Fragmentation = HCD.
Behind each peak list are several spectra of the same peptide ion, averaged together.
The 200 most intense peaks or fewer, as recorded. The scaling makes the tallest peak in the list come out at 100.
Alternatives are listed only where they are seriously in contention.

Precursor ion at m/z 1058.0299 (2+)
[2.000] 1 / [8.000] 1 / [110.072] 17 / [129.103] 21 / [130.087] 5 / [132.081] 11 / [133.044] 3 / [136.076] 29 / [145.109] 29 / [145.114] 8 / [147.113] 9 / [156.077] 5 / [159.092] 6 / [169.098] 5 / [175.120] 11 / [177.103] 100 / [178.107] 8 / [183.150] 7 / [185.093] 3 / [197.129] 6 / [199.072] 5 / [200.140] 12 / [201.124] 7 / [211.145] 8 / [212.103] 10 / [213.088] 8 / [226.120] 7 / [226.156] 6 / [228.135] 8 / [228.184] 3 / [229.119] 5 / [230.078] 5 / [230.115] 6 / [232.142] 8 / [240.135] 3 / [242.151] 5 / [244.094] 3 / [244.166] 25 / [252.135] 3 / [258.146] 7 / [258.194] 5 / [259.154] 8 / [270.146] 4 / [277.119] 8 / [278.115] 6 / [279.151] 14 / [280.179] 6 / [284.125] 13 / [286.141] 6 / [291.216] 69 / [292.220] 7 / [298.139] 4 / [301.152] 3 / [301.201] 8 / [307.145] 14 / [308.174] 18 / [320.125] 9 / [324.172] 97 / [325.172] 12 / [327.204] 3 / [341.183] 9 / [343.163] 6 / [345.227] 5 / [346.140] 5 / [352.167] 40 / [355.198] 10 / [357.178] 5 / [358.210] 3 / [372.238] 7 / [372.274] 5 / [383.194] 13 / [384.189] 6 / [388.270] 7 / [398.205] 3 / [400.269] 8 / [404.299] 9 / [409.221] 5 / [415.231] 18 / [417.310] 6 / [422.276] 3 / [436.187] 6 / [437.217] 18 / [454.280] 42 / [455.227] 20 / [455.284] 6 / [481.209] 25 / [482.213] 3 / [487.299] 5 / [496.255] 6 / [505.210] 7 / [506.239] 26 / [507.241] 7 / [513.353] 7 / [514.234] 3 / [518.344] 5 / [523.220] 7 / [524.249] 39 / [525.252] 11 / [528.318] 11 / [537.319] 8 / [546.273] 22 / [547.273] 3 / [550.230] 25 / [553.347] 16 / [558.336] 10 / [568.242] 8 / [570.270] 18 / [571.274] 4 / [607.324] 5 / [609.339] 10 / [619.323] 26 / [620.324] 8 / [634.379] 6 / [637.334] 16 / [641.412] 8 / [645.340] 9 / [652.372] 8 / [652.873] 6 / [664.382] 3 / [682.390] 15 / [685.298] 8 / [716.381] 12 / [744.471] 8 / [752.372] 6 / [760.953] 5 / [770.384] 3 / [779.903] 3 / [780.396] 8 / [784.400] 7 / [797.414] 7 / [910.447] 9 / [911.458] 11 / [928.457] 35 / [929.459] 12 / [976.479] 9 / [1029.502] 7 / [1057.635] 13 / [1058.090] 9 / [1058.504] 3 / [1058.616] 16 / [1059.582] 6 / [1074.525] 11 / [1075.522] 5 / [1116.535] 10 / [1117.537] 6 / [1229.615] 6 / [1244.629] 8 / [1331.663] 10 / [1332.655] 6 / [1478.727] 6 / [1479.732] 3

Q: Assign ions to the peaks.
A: {"291.216": "y1 +K[iTRAQ4plex]", "454.280": "y2 +Y", "553.347": "y3 +V", "682.390": "y4 +E", "797.414": "y5 +D", "911.458": "y6 +N", "1074.525": "y7 +Y", "1244.629": "y9 +GL", "1331.663": "y10 +S", "1478.727": "y11 +F", "308.174": "b1 +[iTRAQ4plex]-Y", "437.217": "b2 +E", "524.249": "b3 +S", "637.334": "b4 +I", "784.400": "b5 +F", "928.457": "b7 +SG", "664.382": "y4-H2O", "780.396": "y5-NH3", "506.239": "b3-H2O", "619.323": "b4-H2O", "910.447": "b7-H2O", "280.179": "a1", "409.221": "a2", "496.255": "a3", "609.339": "a4", "240.135": "int. SGL-H2O", "258.146": "int. SGL", "136.076": "Imm-Y", "145.109": "whole tag", "292.220": "y1+i", "455.284": "y2+i", "507.241": "b3-H2O+i", "525.252": "b3+i", "620.324": "b4-H2O+i", "929.459": "b7+i", "1075.522": "y7+i", "1332.655": "y10+i", "1479.732": "y11+i"}

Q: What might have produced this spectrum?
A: [iTRAQ4plex]-YESIFSGLYNDEVYK[iTRAQ4plex] 99%

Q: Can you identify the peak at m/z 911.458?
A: That's y6 at m/z 911.458, in other words the last 6 residues (NDEVYK), charge 1+.